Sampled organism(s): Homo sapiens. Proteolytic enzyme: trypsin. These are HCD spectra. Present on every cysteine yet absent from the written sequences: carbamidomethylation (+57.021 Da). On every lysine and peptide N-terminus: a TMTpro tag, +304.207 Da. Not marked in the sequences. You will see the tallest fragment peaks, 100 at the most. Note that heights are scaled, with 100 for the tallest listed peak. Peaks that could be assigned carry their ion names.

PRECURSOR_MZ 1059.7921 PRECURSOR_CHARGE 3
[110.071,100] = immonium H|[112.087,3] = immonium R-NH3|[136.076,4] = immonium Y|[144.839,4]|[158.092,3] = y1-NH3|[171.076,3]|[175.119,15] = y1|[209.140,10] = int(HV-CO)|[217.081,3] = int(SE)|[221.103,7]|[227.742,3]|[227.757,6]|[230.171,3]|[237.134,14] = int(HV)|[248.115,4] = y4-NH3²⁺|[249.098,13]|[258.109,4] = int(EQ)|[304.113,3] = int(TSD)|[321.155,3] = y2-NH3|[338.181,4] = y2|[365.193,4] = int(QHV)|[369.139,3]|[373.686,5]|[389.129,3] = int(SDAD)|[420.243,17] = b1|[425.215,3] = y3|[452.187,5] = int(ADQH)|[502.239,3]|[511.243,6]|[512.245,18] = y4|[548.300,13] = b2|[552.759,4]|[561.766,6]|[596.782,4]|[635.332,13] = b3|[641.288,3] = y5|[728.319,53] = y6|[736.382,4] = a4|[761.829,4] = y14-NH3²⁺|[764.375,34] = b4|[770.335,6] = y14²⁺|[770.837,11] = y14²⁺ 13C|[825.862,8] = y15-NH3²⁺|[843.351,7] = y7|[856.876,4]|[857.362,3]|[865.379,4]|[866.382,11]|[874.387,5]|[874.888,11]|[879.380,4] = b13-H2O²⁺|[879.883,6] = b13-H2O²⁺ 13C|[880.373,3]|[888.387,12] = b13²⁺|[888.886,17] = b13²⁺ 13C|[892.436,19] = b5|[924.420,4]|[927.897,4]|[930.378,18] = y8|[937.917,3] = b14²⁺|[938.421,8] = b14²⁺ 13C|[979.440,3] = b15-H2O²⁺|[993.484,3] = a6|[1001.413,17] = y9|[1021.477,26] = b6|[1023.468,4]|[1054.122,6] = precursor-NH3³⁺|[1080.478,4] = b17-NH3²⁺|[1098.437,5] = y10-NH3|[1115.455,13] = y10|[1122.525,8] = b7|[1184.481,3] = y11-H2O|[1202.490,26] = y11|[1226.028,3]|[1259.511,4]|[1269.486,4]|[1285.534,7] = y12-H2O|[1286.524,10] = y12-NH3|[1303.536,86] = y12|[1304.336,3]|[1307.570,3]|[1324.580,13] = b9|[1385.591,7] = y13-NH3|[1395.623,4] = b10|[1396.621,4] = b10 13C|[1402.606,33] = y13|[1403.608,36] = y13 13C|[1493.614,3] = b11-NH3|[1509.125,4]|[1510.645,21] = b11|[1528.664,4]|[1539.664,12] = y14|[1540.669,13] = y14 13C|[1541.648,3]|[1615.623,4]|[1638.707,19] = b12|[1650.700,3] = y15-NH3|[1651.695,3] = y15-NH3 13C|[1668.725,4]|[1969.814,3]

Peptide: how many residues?
The peptide has 26 residues.

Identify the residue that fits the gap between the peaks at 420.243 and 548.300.
It works out to 128.057, which fits glutamine (Q) (residue mass 128.059).

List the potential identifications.
  DQSEQETSDADQHVTSNASDSESSYR | 0.99

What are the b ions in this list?
b1, b2, b3, b4, b5, b6, b7, b9, b10, b11, b12, b13 and b14.

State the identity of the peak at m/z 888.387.
Peak m/z 888.387 -> b13²⁺: the first 13 residues (DQSEQETSDADQH), charge 2+.

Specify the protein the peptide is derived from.
Isoform 2 of Disks large homolog 1 (DLG1, Q12959-2), residues 691 to 716.